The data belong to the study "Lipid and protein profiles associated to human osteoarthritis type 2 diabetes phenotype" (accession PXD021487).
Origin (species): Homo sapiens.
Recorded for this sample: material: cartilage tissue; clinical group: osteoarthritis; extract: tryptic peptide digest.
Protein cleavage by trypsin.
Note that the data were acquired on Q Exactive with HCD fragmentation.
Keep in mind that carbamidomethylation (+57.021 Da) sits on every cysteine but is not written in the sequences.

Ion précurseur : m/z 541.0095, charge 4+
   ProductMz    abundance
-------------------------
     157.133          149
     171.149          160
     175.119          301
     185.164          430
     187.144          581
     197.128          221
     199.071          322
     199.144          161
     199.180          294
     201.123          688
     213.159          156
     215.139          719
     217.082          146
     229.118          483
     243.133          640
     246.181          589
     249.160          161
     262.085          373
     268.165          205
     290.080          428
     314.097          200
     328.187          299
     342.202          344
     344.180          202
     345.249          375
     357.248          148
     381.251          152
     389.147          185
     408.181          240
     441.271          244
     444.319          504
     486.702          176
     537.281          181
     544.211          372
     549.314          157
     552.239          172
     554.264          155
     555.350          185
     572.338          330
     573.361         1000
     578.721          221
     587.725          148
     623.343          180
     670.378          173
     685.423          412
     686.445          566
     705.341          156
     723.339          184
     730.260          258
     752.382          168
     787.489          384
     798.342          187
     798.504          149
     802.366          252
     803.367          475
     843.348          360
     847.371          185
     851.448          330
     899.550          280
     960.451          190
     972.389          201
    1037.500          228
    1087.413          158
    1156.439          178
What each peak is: y2 at 246.181 | a2 at 262.085 | b2 at 290.080 | int(EVV) at 328.187 | int(LEV) at 342.202 | int(TLE) at 344.180 | y3 at 345.249 | b3 at 389.147 | int(LEVV) at 441.271 | y4 at 444.319 | b8^2 at 486.702 | b9^2 at 544.211 | y5-18 at 555.350 | y5 at 573.361 | b10-18^2 at 578.721 | b10^2 at 587.725 | y6 at 686.445 | b6 at 730.260 | y7 at 787.489 | b7 at 843.348 | b8 at 972.389 | b9 at 1087.413 | b10-18 at 1156.439
Leading candidate: CEVM(+15.99)HGIEDSEATLEVVVK (98%)
Modified residues: oxidation on M4 | Molecular formula: C90H149N23O34S2 | Mass error: +0.5 ppm | Matched intensity: 41% | Cleavages seen: 13 of 18 | Protein match: Aggrecan core protein (ACAN, P16112) | Order taken from the database: C1-E2, M4-G6, E11-A12, V18-K19